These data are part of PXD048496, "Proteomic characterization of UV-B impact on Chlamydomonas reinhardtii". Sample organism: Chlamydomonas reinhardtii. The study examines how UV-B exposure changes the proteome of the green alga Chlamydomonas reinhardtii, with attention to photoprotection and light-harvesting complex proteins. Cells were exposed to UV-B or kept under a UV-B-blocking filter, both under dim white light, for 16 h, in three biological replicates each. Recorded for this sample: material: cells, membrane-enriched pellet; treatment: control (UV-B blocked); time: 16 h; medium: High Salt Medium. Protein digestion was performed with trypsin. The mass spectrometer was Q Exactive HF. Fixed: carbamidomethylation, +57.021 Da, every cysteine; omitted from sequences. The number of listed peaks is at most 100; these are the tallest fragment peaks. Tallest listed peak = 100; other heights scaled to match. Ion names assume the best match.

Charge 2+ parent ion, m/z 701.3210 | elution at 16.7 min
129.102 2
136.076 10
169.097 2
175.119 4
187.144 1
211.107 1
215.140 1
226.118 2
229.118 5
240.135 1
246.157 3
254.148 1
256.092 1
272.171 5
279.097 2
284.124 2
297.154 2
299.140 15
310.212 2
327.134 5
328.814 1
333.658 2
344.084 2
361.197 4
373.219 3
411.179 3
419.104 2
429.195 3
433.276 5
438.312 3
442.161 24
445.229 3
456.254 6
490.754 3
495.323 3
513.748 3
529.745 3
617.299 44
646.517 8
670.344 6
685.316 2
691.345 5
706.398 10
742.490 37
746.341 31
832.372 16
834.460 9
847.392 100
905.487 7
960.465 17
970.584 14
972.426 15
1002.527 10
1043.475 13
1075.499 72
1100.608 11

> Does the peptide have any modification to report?
None.

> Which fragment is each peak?
  136.076 imm(Y)
  175.119 y1
  187.144 internal IT-CO
  215.140 internal IT
  229.118 internal DI
  246.157 y2
  279.097 internal YD
  299.140 a2
  327.134 b2
  442.161 b3
  529.745 y11-NH3++
  617.299 y7
  746.341 y8
  847.392 y9
  960.465 y10
  1075.499 y11

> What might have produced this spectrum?
YYDITEGGGAEAR (almost certain, 99%)

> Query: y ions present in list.
y1, y2, y7, y8, y9, y10 and y11.